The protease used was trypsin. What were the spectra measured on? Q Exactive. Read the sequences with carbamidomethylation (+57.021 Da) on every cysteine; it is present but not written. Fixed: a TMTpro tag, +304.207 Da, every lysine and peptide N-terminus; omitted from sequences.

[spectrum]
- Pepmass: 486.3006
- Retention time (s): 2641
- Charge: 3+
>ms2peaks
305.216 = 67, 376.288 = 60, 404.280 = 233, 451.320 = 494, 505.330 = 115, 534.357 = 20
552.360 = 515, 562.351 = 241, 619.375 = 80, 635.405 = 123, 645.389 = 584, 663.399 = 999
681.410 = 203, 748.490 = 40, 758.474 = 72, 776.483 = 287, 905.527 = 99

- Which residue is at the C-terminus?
  K = lysine.

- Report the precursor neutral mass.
  Evaluating 3 × (m/z − 1.00728) gives 1455.880 Da.

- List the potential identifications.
  VTGTLETK (high, 99%)

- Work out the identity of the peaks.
  y(1) +K 451.320 | y(3) +ET 681.410 | b(1) +V 404.280 | b(2) +T 505.330 | b(3) +G 562.351 | b(4) +T 663.399 | b(5) +L 776.483 | b(6) +E 905.527 | b(4)-H2O 645.389 | b(5)-H2O 758.474 | a(1) 376.288 | a(3) 534.357 | a(4) 635.405 | a(5) 748.490 | tag ion 305.216

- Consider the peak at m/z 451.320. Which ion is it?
  The annotation at m/z 451.320 is y(1), which stands for the last residue (K), charge 1+.

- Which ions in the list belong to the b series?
  b1, b2, b3, b4, b5 and b6.

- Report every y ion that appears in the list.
  y1 and y3.

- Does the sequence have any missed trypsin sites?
  None present.